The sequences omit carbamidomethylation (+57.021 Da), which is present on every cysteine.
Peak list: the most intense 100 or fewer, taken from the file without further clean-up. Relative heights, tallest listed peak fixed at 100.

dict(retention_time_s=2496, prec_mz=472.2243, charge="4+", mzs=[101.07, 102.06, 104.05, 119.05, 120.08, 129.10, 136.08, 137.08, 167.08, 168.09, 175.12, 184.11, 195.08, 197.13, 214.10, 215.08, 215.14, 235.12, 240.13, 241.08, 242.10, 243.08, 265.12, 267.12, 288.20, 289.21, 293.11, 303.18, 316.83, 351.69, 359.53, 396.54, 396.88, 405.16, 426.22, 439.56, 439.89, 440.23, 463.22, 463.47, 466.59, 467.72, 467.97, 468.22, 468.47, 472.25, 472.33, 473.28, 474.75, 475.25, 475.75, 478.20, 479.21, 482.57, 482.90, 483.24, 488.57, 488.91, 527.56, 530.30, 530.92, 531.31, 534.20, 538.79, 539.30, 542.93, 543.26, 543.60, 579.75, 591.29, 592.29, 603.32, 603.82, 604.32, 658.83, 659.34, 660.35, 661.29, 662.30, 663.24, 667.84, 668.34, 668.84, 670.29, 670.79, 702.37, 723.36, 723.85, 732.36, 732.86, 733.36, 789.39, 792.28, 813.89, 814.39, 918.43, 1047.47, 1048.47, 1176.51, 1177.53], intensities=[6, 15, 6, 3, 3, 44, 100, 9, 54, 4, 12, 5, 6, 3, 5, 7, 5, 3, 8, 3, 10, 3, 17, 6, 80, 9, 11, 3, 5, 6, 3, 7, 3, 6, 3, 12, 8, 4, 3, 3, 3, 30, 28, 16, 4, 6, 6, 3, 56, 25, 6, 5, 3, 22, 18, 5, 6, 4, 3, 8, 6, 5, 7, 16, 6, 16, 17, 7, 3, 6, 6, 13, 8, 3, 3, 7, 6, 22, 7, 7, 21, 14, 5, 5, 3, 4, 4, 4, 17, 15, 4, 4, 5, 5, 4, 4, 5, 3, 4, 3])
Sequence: QMYEEEKPYREDLR (confidence 0.99)
Mods: none; Molecular formula: C81H124N22O28S; Error: +0.3 ppm; Neutral mass: 1884.868 Da
Ions assigned: 136.08 Imm-Y; 288.20 y(2); 474.75 y(7)^2; 467.72 precursor-18^4; 467.97 precursor-17^4; 475.25 y(7)^2+i; 661.29 PYRED internal; 667.84 y(10)^2; 732.36 y(11)^2; 265.12 YE-28 internal; 543.26 y(12)^3+i; 542.93 y(12)^3; 468.22 precursor-17^4+i; 538.79 y(8)^2; 732.86 y(11)^2+i; 102.06 Imm-E; 668.34 y(10)^2+i; 603.32 y(9)^2; 175.12 y(1); 293.11 YE internal; 242.10 b(2)-18; 289.21 y(2)+i; 137.08 Imm-Y+i; 603.82 y(9)^2+i; 663.24 b(5)-18; 534.20 b(4)-18; 543.60 y(12)^3+2i; 662.30 PYRED internal+i; 539.30 y(8)^2+i; 405.16 b(3)-18; 101.07 a(1); 104.05 Imm-M; 488.57 y(11)^3; 475.75 y(7)^2+2i; 668.84 y(10)^2+2i; 316.83 y(7)^3; 813.89 y(12)^2; 792.28 b(6)-18; 733.36 y(11)^2+2i; 468.47 precursor-17^4+2i; 723.36 y(11)-18^2; 723.85 y(11)-17^2; 814.39 y(12)^2+i; 488.91 y(11)^3+i; 243.08 b(2)-17; 426.22 y(6)^2; 658.83 y(10)-18^2; 359.53 y(8)^3; 604.32 y(9)^2+2i

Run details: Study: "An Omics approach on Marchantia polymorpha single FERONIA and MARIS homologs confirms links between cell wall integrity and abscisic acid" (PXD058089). The material is from Marchantia polymorpha. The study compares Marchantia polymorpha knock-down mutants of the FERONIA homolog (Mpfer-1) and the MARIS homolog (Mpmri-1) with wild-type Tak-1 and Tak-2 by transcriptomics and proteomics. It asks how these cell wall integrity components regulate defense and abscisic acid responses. Conditions of this sample: run type: fraction series; material: thallus with rhizoids; pooled conditions: Tak-1, Tak-2, Mpfer-1, Mpmri-1; extract: strong cation exchange fractionation; fraction: SCX fraction 8. For digestion, trypsin was used. Measured on Q Exactive Plus (HCD).